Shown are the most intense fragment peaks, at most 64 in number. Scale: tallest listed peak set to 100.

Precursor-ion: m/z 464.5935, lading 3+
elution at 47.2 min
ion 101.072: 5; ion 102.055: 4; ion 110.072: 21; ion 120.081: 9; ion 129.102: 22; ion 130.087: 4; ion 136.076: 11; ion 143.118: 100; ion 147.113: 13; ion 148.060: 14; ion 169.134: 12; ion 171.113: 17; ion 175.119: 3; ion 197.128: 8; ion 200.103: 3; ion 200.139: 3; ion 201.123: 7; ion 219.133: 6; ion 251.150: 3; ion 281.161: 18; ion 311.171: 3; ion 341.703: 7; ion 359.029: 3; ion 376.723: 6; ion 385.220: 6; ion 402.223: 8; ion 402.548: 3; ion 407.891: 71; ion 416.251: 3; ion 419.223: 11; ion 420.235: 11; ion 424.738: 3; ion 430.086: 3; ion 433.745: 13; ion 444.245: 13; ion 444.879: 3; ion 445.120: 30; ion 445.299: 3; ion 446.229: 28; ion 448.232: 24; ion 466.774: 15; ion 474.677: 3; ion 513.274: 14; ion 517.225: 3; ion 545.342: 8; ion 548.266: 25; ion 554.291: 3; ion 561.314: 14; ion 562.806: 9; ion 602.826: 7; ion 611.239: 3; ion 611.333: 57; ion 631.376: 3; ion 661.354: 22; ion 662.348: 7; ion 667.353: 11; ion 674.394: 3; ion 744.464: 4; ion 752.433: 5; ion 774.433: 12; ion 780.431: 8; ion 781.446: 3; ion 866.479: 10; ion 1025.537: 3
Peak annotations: 147.113 is y1, 419.223 is y4, 548.266 is y5, 661.354 is y6, 774.433 is y7, 1025.537 is y9, 513.274 is y9++, 562.806 is y10++, 611.333 is y11++, 407.891 is y11+++, 171.113 is b2, 129.102 is y1-H2O, 130.087 is y1-NH3, 554.291 is y10-NH3++, 602.826 is y11-NH3++, 143.118 is a2, 169.134 is internal-PV-CO, 197.128 is internal-PV, 251.150 is internal-HL, 311.171 is internal-PVN, 448.232 is internal-PVNH, 561.314 is internal-PVNHL, 674.394 is internal-PVNHLI, 101.072 is imm Q, 102.055 is imm E, 110.072 is imm H
Interpretation: GIPVNHLIEGSQK
Probability correct: 99%
Molecular formula: C61H102N18O19; Backbone bonds with an ion: 8 of 12; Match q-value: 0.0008; Organism: Homo sapiens; Peptide ends: one end was not made by the enzyme

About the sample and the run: The sample analysed here came from Homo sapiens. Sample details: material: tracheal aspirate; clinical group: intubated premature infant with lung injury. Digestion was done with trypsin. Setup: Q Exactive, HCD.